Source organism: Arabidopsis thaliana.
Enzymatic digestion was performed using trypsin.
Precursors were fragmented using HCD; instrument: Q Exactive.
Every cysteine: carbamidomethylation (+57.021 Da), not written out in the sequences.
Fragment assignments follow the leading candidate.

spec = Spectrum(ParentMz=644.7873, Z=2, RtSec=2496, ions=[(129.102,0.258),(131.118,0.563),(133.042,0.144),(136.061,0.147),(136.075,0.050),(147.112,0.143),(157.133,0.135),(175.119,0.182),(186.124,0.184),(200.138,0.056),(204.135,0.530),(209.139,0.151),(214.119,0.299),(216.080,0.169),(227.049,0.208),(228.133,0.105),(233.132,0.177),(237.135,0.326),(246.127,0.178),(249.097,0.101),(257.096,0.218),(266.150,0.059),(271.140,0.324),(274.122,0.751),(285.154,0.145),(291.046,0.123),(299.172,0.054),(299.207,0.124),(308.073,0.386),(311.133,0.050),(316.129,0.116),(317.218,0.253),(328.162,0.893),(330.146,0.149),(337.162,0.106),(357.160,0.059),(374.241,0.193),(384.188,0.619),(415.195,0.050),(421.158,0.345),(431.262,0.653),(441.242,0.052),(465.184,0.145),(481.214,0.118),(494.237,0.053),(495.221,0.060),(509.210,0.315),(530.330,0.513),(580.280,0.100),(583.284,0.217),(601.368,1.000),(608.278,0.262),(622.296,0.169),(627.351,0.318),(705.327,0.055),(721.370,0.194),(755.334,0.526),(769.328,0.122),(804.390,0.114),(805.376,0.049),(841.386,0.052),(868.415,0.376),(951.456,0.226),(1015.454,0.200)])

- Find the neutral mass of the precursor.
  Multiplying (m/z − 1.00728) by 2 gives a neutral mass of 1287.560 Da.

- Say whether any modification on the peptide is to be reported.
  Yes; oxidation on M3.

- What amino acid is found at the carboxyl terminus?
  Residue: glutamate (E).

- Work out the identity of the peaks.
  133.042 is immonium C(cam); 246.127 is a2; 274.122 is b2; 337.162 is AQH internal; 357.160 is b3-CH4SO; 384.188 is y3; 421.158 is b3; 494.237 is y4-H2O; 495.221 is y4-NH3; 583.284 is y5; 755.334 is y7; 841.386 is b8-CH4SO; 868.415 is y8; 951.456 is y9-CH4SO; 1015.454 is y9

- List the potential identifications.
  ICM[+15.9949]LGDAQHVE (prob. 0.99)

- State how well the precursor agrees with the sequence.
  Theoretical m/z 644.7867; mass error +1.0 ppm.